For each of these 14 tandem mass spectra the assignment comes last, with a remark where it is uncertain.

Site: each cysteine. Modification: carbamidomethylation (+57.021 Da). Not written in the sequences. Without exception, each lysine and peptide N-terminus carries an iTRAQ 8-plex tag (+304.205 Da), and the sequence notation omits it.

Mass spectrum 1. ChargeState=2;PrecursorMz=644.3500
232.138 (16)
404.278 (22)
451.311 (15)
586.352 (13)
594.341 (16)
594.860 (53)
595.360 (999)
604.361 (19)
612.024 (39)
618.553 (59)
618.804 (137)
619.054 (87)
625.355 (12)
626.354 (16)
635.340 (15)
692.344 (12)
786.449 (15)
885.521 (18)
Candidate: VALTS(ph)ISGR
Probability: 35%
Competing matches: VALT(ph)SISGR - 25%; VALTSIS(ph)GR - 25%
The fragments leave the site open.
Annotation, assuming the first:
mz,ion
232.138,y2
404.278,b1
595.360,precursor-H3PO4++
635.340,precursor-H2O++
786.449,y8-H3PO4

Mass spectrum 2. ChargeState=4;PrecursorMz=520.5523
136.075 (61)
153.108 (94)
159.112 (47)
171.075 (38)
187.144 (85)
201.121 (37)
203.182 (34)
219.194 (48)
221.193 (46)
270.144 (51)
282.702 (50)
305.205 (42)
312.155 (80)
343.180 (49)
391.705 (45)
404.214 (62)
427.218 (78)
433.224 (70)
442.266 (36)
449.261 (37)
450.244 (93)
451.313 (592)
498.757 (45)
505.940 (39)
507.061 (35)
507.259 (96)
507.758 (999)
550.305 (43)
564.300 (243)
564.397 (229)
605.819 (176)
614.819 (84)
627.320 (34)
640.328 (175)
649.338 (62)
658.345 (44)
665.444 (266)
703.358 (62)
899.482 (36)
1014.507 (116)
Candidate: HSSSPVDLTSVTLK
Probability: 99%
Precursor error: -1.5 ppm
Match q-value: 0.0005
Annotation:
mz,ion
201.121,int. VT
282.702,y2++
312.155,int. PVD
343.180,b4-H2O++
391.705,b5-H2O++
442.266,b1
450.244,b6++
451.313,y1
498.757,b7-H2O++
507.758,b7++
564.300,b8++
564.397,y2
605.819,b9-H2O++
614.819,b9++
649.338,b10-H2O++
658.345,b10++
665.444,y3
703.358,b4
899.482,b6
1014.507,b7

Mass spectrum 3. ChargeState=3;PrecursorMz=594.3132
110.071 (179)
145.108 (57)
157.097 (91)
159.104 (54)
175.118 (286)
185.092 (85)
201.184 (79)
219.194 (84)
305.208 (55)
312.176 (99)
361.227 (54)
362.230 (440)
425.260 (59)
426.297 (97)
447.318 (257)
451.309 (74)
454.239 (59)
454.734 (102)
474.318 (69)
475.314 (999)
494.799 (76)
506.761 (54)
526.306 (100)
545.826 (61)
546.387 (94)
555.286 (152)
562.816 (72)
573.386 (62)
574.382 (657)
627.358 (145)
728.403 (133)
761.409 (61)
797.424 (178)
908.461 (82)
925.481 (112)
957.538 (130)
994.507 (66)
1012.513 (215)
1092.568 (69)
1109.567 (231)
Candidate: GIVPSQS(ph)TTTLHR
Probability: 95%
Precursor error: -0.5 ppm
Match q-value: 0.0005
Annotation:
mz,ion
110.071,imm. H
157.097,int. PS-CO
175.118,y1
185.092,int. PS
305.208,whole tag
312.176,y2
362.230,b1
425.260,y3
447.318,a2
475.314,b2
506.761,y9-H3PO4++
526.306,y4
546.387,a3
555.286,y10-H3PO4++
574.382,b3
627.358,y5
728.403,y6
797.424,y7-H3PO4
925.481,y8-H3PO4
1012.513,y9-H3PO4
1109.567,y10-H3PO4

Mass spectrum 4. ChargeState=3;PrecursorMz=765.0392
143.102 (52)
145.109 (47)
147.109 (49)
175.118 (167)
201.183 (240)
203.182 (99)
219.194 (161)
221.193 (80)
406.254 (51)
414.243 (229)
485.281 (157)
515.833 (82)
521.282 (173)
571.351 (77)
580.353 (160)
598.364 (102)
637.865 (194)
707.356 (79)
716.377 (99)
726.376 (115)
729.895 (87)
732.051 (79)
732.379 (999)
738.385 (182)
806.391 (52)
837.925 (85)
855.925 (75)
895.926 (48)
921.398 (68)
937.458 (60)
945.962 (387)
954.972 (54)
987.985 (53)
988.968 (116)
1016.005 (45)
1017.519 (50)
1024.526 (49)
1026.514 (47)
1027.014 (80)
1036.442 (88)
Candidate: TDTDS(ph)DDEKLAPAAR
Probability: 95%
Competing matches: TDT(ph)DSDDEKLAPAAR - 5%
The fragments leave the site open.
Precursor error: -6.0 ppm
Annotation, assuming the first:
mz,ion
175.118,y1
406.254,b1
414.243,y4
485.281,y5
515.833,y7++
521.282,b2
571.351,y8-H2O++
580.353,y8++
598.364,y6
637.865,y9++
729.895,y11-H3PO4++
732.379,precursor-H3PO4+++
837.925,y13-H3PO4++
855.925,b10-H3PO4++
895.926,b10-H2O++
921.398,b6-H3PO4
988.968,b12++
1036.442,b7-H3PO4

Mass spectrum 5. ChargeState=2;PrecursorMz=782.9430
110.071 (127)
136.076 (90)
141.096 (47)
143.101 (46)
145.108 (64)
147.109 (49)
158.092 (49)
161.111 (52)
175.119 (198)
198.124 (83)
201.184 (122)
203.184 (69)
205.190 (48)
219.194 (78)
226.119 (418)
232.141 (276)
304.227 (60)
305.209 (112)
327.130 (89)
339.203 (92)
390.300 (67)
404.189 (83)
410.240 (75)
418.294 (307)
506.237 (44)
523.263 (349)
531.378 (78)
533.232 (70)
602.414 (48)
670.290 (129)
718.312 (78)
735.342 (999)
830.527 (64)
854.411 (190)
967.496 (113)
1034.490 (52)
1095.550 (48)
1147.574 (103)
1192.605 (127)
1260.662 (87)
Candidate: IIALDPDNFSR
Probability: 90%
Precursor error: +9.6 ppm
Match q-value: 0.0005
Annotation:
mz,ion
158.092,y1-NH3
175.119,y1
327.130,int. PDN
390.300,a1
418.294,b1
506.237,y4-NH3
523.263,y4
531.378,b2
602.414,b3
718.312,y6-NH3
735.342,y6
830.527,b5
1034.490,y9
1147.574,y10

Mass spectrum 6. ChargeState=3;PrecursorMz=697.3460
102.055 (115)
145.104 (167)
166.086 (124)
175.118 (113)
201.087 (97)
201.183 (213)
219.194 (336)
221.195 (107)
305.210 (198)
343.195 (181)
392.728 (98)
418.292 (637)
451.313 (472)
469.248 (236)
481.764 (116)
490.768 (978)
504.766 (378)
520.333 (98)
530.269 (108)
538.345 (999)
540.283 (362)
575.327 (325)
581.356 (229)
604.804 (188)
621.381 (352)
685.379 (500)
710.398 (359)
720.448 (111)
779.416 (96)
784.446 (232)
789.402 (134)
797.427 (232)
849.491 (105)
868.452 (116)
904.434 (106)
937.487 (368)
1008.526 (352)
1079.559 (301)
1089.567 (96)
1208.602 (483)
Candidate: IYESAS(ph)AAEVM(ox)SK
Probability: 99%
Precursor error: -4.9 ppm
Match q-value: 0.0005
Annotation:
mz,ion
102.055,imm. E
201.087,int. AE
305.210,whole tag
343.195,y3++
392.728,y4++
418.292,b1
451.313,y1
520.333,y2-H2O
538.345,y2
581.356,b2
621.381,y3-CH4SO
685.379,y3
710.398,b3
720.448,y4-CH4SO
779.416,b4-H2O
784.446,y4
797.427,b4
849.491,y5-CH4SO
937.487,b6-H3PO4
1008.526,b7-H3PO4
1079.559,b8-H3PO4
1208.602,b9-H3PO4

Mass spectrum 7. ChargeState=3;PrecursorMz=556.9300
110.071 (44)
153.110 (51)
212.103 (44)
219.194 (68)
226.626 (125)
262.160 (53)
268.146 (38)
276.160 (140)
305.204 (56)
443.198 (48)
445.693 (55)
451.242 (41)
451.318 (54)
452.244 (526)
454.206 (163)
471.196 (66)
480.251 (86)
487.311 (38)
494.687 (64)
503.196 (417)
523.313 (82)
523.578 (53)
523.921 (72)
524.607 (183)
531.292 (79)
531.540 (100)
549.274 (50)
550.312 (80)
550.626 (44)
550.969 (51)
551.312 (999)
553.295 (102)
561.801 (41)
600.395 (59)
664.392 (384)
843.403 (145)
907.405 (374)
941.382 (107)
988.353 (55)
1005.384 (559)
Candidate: M(ox)VLPNM(ox)S(ph)FSAR
Probability: 90%
Competing matches: M(ox)VLPNM(ox)SFS(ph)AR - 10%
The fragments leave the site open.
Precursor error: -2.2 ppm
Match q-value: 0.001
Annotation, assuming the first:
mz,ion
212.103,int. PN
452.244,b1
454.206,y8-H3PO4++
471.196,y8-CH4SO++
480.251,y4
487.311,b2-CH4SO
494.687,y8-NH3++
503.196,y8++
523.313,a2
549.274,y5-H3PO4
551.312,b2
600.395,b3-CH4SO
664.392,b3
907.405,y8-H3PO4
941.382,y8-CH4SO
988.353,y8-NH3
1005.384,y8

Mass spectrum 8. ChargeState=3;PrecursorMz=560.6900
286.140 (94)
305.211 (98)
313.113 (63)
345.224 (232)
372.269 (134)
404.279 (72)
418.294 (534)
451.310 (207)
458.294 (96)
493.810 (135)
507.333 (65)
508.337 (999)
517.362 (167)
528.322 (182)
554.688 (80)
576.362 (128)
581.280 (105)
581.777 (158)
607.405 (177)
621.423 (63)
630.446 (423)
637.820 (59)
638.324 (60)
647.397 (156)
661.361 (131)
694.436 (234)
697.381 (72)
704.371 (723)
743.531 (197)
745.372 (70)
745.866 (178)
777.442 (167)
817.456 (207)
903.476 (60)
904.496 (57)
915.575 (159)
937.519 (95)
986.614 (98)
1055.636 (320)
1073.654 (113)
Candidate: VLIIGDASVGK
Probability: 99%
Precursor error: +2.3 ppm
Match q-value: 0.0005
Annotation:
mz,ion
286.140,int. IGD
305.211,whole tag
404.279,b1
508.337,y2
517.362,b2
554.688,precursor-H2O+++
607.405,y3
630.446,b3
694.436,y4
743.531,b4
915.575,b6
937.519,y7
986.614,b7
1055.636,b8-H2O
1073.654,b8

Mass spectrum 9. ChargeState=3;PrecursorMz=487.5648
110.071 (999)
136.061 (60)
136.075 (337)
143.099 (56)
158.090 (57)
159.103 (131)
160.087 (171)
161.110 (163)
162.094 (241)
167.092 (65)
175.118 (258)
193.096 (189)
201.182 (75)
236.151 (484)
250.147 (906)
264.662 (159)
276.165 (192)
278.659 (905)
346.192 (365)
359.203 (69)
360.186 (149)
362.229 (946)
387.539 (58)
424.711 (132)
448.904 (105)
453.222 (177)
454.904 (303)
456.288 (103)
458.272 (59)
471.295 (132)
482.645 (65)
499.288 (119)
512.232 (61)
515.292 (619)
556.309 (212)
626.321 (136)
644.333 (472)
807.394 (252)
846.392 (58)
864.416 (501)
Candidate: GHGYEGVT(ph)TR
Probability: 85%
Competing matches: GHGYEGVTT(ph)R - 10%
The fragments leave the site open.
Precursor error: -2.6 ppm
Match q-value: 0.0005
Annotation, assuming the first:
mz,ion
110.071,imm. H
136.075,imm. Y
158.090,y1-NH3
175.118,y1
250.147,b2++
276.165,y2
278.659,b3++
359.203,y3-H3PO4
360.186,b4++
362.229,b1
424.711,b5++
453.222,b6++
454.904,precursor-H3PO4+++
458.272,y4-H3PO4
471.295,a2
499.288,b2
515.292,y5-H3PO4
556.309,b3
644.333,y6-H3PO4
807.394,y7-H3PO4
864.416,y8-H3PO4

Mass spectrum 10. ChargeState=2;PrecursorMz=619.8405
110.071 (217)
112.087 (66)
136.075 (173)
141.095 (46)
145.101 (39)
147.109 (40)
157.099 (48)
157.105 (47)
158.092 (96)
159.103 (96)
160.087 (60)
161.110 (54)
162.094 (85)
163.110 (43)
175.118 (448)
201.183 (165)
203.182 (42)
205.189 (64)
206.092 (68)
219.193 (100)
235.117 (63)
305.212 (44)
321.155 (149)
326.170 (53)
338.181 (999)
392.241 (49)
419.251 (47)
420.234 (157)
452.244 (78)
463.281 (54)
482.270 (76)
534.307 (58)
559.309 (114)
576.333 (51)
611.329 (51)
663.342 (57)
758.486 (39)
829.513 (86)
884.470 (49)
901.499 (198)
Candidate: DRPIDYR
Probability: 85%
Competing matches: none of these - 15%
Precursor error: -4.6 ppm
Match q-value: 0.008
Annotation:
mz,ion
112.087,imm. R-NH3
136.075,imm. Y
158.092,y1-NH3
175.118,y1
305.212,whole tag
321.155,y2-NH3
326.170,int. PID
338.181,y2
392.241,a1
420.234,b1
482.270,int. RPID
559.309,b2-NH3
576.333,b2
611.329,precursor-NH3++
663.342,y5
884.470,b5-NH3
901.499,b5

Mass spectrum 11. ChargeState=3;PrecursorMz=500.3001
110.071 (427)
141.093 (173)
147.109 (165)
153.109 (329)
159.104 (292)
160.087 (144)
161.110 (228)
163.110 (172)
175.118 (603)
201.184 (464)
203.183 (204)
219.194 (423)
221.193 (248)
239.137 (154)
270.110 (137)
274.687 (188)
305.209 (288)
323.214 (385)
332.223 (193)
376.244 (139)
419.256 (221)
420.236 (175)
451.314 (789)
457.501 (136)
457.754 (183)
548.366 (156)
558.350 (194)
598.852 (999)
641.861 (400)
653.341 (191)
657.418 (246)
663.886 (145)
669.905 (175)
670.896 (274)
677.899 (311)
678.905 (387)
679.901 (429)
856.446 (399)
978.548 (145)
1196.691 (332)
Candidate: AVT(ph)VVPPK
Probability: 99%
Precursor error: +0.2 ppm
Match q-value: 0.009
Annotation:
mz,ion
274.687,y2++
305.209,whole tag
323.214,y3++
376.244,b1
451.314,y1
548.366,y2
558.350,b3-H3PO4
657.418,b4-H3PO4

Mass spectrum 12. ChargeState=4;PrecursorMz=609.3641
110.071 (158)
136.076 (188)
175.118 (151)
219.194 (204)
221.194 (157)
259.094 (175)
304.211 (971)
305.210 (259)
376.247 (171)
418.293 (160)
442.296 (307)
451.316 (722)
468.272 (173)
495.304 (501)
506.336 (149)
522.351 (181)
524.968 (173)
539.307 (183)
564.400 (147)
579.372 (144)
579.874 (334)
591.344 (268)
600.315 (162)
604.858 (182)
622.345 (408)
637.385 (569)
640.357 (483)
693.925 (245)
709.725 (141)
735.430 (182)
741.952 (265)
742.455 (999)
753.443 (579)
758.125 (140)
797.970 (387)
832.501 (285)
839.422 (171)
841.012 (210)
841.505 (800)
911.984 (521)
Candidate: YATLPTPIDFGKAK
Probability: 99%
Precursor error: -5.2 ppm
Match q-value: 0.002
Annotation:
mz,ion
136.076,imm. Y
305.210,whole tag
451.316,y1
468.272,b1
495.304,y8+++
506.336,y4++
522.351,y2
539.307,b2
579.874,y5++
604.858,precursor-H2O++++
622.345,b3-H2O
637.385,y6++
640.357,b3
693.925,y7++
735.430,b4-H2O
742.455,y8++
753.443,b4
832.501,y10-H2O++
841.505,y10++

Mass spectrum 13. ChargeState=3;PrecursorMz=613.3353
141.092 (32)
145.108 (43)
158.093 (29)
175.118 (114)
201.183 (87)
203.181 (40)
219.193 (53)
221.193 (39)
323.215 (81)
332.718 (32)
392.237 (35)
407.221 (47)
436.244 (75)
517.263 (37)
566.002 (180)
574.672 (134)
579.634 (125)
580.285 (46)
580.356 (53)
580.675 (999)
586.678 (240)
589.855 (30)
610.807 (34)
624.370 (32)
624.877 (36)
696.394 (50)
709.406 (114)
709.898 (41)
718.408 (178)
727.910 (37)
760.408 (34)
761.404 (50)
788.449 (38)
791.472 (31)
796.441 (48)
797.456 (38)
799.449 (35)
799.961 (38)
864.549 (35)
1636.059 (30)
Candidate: STS(ph)SNLSIGKR
Probability: 35%
Competing matches: none of these - 65%
Annotation:
mz,ion
158.093,y1-NH3
175.118,y1
332.718,y3++
392.237,b1
580.675,precursor-H3PO4+++
589.855,y8++
624.370,y9-H3PO4++
624.877,y9-H3PO4++ 13C
864.549,y5

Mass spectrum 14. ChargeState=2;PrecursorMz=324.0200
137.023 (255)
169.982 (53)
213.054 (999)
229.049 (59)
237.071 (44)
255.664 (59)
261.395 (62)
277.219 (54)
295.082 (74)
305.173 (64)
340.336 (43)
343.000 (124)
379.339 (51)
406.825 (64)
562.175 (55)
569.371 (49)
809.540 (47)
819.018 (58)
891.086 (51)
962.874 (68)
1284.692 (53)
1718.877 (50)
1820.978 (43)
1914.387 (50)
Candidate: unknown

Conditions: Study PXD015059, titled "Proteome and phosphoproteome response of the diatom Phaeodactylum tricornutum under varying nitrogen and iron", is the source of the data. Derived from Phaeodactylum tricornutum. Proteins were cut into peptides with trypsin. The peptides were measured on LTQ Orbitrap Velos.